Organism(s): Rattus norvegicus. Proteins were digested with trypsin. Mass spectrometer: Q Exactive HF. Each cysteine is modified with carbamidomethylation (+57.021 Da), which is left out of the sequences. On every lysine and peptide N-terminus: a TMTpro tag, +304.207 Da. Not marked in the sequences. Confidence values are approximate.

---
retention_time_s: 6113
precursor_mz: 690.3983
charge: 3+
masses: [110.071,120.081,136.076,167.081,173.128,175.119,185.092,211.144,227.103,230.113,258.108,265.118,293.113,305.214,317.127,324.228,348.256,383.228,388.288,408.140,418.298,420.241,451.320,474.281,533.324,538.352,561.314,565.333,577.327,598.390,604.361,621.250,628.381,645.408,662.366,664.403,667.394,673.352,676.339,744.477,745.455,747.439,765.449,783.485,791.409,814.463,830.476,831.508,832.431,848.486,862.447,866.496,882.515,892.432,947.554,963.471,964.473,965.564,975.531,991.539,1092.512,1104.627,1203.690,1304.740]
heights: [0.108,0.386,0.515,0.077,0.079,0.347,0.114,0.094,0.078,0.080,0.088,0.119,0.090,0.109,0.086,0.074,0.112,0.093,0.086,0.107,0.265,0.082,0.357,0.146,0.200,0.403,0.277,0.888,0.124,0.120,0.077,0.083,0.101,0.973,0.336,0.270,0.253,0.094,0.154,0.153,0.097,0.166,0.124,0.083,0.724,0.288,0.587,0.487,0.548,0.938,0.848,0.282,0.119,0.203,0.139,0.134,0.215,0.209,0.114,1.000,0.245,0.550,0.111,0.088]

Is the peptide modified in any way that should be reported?
Yes. What should be reported: oxidation on M2.

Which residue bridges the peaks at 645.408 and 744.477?
The interval measures 99.069 and matches valine (V), residue mass 99.068.

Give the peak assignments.
y(1) +R = 175.12, y(5) = 645.41, y(6) +V = 744.48, y(7) +S = 831.51, y(8) +C = 991.54, y(9) +I = 1104.63, y(10) +V = 1203.69, y(11) +T = 1304.74, b(1) +I = 418.30, b(2) +M(ox) = 565.33, b(3) +V = 664.40, b(4) +T = 765.45, b(5) +T = 866.50, b(6) +V = 965.56, y(5)-NH3 = 628.38, b(4)-H2O = 747.44, b(5)-H2O = 848.49, b(6)-H2O = 947.55, internal PL = 211.14, internal PLL = 324.23, imm(F) = 120.08, cleaved tag = 305.21

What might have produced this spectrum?
IM(ox)VTTVICSVPLLFR 0.99
Probable co-eluting peptide: DLEEALEMGVDWSLR, charge 3, m/z 689.68; its peaks: b(2) = 533.32, y(4) = 561.31, b(3) = 662.37, y(5) = 676.34, b(4) = 791.41, y(7) = 832.43, b(5) = 862.45, y(8) = 963.47, b(6) = 975.53, y(9) = 1092.51